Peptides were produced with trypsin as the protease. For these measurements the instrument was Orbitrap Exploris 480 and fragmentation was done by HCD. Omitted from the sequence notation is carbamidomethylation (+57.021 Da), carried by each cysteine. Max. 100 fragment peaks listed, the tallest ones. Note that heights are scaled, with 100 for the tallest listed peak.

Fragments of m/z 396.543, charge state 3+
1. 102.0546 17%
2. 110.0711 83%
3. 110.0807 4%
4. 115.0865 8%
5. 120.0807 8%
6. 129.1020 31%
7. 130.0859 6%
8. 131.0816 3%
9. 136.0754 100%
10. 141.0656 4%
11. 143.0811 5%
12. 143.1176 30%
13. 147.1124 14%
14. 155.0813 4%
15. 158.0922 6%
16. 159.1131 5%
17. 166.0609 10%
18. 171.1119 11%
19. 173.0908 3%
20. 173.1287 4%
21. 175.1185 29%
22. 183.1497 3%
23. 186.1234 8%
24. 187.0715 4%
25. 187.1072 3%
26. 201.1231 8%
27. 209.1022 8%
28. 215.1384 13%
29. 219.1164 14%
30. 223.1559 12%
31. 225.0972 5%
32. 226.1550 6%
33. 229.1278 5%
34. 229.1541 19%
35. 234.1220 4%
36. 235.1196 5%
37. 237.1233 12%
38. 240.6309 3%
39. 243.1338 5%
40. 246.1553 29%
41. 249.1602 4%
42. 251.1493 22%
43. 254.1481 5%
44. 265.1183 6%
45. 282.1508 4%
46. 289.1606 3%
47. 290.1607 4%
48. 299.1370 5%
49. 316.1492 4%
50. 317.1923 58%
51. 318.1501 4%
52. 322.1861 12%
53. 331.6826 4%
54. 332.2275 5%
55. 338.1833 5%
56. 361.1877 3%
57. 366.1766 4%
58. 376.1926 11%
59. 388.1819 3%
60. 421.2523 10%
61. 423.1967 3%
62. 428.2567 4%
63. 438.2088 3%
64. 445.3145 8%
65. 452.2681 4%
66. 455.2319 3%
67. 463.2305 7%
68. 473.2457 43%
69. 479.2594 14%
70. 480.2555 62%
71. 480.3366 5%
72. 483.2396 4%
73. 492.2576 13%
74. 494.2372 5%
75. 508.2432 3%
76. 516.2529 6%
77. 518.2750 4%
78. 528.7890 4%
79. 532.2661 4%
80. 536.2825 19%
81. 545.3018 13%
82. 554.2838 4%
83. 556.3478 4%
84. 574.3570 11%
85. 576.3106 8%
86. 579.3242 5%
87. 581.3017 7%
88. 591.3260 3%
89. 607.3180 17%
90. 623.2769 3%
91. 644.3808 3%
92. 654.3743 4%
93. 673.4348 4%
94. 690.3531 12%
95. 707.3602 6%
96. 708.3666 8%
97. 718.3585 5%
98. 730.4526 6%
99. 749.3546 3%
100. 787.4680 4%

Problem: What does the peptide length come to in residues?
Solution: The peptide has 11 residues.

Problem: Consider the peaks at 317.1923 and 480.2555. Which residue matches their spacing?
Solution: The observed gap, 163.0632, agrees with the residue mass of tyrosine (Y), 163.0633.

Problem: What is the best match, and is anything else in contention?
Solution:
1) IHAVDATYAAR - secure

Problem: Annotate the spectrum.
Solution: imm(H) (110.0711) | internal AA-CO (115.0865) | imm(Y) (136.0754) | internal AA (143.0811) | internal AV-CO (143.1176) | internal AT-H2O (155.0813) | y1-NH3 (158.0922) | internal AV (171.1119) | internal AT (173.0908) | y1 (175.1185) | internal DA (187.0715) | internal HA (209.1022) | a2 (223.1559) | y2-NH3 (229.1278) | internal TY-CO (237.1233) | y4 2+ (240.6309) | y2 (246.1553) | b2 (251.1493) | internal TY (265.1183) | y5-H2O 2+ (282.1508) | y3 (317.1923) | b3 (322.1861) | b4 (421.2523) | internal HAVD (423.1967) | y4-NH3 (463.2305) | y4 (480.2555) | b5-H2O (518.2750) | b5 (536.2825) | a6 (579.3242) | y5 (581.3017) | b6 (607.3180) | b7-H2O (690.3531) | b7 (708.3666) | y7-H2O (749.3546)
Likely also present: HIDIPHPSGGR/3 at m/z 395.88, with y3 (289.1606) | b3 (366.1766) | y4 (376.1926) | y5 (473.2457) | b4 (479.2594) | b5 (576.3106) | y7 (707.3602)